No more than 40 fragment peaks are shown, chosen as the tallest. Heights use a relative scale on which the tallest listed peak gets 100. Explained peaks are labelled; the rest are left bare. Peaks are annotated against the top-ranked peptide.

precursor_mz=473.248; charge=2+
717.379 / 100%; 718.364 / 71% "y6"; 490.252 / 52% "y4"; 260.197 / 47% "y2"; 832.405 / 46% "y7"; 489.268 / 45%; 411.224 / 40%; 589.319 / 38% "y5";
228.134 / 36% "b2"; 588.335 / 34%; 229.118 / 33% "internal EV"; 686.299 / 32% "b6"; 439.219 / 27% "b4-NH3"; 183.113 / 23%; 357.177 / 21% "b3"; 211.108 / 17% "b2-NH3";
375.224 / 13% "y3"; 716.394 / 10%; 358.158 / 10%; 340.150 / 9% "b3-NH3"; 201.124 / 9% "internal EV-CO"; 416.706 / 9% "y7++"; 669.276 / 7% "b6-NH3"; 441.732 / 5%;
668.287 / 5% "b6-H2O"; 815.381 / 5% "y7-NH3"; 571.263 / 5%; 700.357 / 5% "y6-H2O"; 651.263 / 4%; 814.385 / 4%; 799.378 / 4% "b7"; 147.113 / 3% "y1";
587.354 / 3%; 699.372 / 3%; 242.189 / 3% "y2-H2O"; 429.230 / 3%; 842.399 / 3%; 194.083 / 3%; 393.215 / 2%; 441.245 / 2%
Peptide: LNEVN(+0.98)DLK (fairly confident, 95%)
Theoretical neutral mass: 944.4815 Da; Matched intensity: 62%; Bonds covered: 7 of 7; From protein: Merozoite surface protein MSA180 (PF3D7_1014100, Q8IJQ4); Residues whose order the peaks leave open: none

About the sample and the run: Taxonomy: Plasmodium falciparum 3D7. Sample conditions: material: schizonts (in human erythrocytes); extract: anti-HA immunoprecipitate, SDS-PAGE gel band; fraction: gel band J. Enzyme used for proteolysis: trypsin. Acquired on Orbitrap Fusion Lumos with CID.